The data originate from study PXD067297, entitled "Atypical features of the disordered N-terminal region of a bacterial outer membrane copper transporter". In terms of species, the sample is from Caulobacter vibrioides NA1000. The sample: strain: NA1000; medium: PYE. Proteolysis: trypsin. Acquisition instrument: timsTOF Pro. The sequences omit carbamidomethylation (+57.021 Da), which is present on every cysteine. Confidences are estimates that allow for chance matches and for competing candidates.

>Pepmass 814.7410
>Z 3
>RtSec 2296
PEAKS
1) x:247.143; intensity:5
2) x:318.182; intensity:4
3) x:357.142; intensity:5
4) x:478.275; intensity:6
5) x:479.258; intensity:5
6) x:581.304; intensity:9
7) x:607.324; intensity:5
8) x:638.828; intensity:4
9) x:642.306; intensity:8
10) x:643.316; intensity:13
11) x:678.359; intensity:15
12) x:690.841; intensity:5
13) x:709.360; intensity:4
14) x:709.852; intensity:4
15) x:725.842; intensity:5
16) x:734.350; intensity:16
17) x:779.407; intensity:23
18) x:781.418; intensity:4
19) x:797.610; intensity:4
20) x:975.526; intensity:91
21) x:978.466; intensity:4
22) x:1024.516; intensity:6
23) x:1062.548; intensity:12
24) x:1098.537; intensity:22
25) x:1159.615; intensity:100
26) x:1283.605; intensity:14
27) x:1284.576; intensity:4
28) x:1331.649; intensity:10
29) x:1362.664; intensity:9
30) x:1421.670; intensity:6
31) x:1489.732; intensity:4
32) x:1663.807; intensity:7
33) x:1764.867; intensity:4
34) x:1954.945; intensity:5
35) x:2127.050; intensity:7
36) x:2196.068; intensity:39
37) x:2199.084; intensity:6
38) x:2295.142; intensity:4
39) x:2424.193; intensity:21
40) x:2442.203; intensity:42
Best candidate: FVAGLEGHAAASGDPSPVTAEGVFR
Certainty: firm, 99%
Close rivals: n/a
PTMs: none
Molecular formula: C108H164N30O35
Monoisotopic mass: 2441.1975 Da
Mass error: +1.5 ppm
Source protein: Glutamate dehydrogenase/leucine dehydrogenase (CCNA_02164, A0A0H3CBC2)
Order not fixed by the main ion series: G4-L5, E6-A10, G13-D14, P17-V18, G22-R25
Ion assignments: {"y4": 478.28, "y5 +E": 607.32, "y6 +A": 678.36, "y7 +T": 779.41, "y9 +PV": 975.53, "y10 +S": 1062.55, "y11 +P": 1159.62, "y13 +GD": 1331.65, "y14^2 +S": 709.85, "y15 +A": 1489.73, "y20": 1954.95, "y23 +AGL": 2196.07, "y23^2": 1098.54, "y24 +V": 2295.14, "b2 +FV": 247.14, "b3 +A": 318.18, "b11": 1024.52, "b14 +SGD": 1283.61, "b14^2": 642.31, "b15^2 +P": 690.84, "b16^2 +S": 734.35, "b18 +PV": 1663.81, "b19 +T": 1764.87, "y9-H2O^2": 479.26, "b15-H2O": 1362.66, "precursor": 2442.20, "internal-SGDP": 357.14}